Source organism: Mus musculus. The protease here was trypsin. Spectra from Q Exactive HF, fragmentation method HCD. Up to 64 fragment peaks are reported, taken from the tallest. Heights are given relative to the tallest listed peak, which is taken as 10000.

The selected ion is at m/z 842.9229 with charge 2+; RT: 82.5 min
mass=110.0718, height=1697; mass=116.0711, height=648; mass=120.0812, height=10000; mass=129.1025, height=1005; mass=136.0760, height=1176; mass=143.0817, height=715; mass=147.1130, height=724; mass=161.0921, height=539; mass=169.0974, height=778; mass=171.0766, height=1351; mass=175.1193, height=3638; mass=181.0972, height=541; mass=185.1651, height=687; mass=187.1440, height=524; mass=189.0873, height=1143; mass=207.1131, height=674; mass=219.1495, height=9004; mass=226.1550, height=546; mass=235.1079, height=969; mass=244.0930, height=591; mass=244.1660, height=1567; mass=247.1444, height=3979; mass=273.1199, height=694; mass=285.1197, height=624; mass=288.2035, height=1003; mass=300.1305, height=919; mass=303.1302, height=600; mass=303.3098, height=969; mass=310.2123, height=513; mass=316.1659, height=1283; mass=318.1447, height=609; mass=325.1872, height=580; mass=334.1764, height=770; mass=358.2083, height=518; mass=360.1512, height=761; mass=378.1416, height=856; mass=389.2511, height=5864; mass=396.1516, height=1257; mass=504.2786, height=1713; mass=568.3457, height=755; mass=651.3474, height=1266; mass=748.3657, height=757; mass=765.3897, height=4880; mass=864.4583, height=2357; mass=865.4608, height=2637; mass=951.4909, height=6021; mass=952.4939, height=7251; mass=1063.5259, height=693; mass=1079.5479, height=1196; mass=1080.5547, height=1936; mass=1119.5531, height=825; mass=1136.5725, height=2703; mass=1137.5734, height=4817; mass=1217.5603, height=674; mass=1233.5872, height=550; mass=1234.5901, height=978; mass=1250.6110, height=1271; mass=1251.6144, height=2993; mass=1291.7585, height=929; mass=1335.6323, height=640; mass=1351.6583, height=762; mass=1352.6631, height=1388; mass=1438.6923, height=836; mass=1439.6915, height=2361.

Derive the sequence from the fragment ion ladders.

Precursor neutral mass is 1683.831 Da (m/z 842.9229, charge state 2+).

y series read C-terminus first; origin at water plus a proton (19.018):
y1 175.1193: +156.1015 = R
y2 288.2035: +113.0842 = L/I
y3 389.2511: +101.0476 = T
y4 504.2786: +115.0275 = D
y5 651.3474: +147.0688 = F
y6 765.3897: +114.0423 = N
y7 864.4583: +99.0686 = V
y8 951.4909: +87.0326 = S
y9 1079.5479: +128.0570 = Q
y10 1136.5725: +57.0246 = G
y11 1250.6110: +114.0385 = N
y12 1351.6583: +101.0473 = T
y13 1438.6923: +87.0340 = S
End of the y ladder to MH+: 246.15 = a gap (could be F + V, in either order)

b ladder as read from the N-terminus, with a proton (1.007) as the base:
b2 247.1444: +246.1371 = a gap (could be F + V, in either order)
b3 334.1764: +87.0320 = S

From these steps alone: (246.1371 Da)STNGQSVNFDTLR. L is written for L/I.

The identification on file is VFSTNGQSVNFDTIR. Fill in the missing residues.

Gap 246.1371 -> VF (246.137)
Total: 1683.822 Da calculated, 1683.831 Da from the precursor.

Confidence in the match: 0.99
Marked peaks: Imm-F 120.0812; internal-ST-CO 161.0921; internal-ST-H2O 171.0766; y1 175.1193; internal-ST 189.0873; internal-FS-CO 207.1131; a2 219.1495; internal-FS 235.1079; b2 247.1444; internal-TNG 273.1199; internal-STN-H2O 285.1197; y2 288.2035; internal-NGQ 300.1305; internal-STN 303.1302; b3-H2O 316.1659; b3 334.1764; internal-STNG 360.1512; y3 389.2511; y4 504.2786; y5 651.3474; y6-NH3 748.3657; y6 765.3897; y7 864.4583; y8 951.4909; y8 M+1 952.4939; y9 1079.5479; y10-NH3 1119.5531; y10 1136.5725; y11-NH3 1233.5872; y11 1250.6110; y12 1351.6583; y13 1438.6923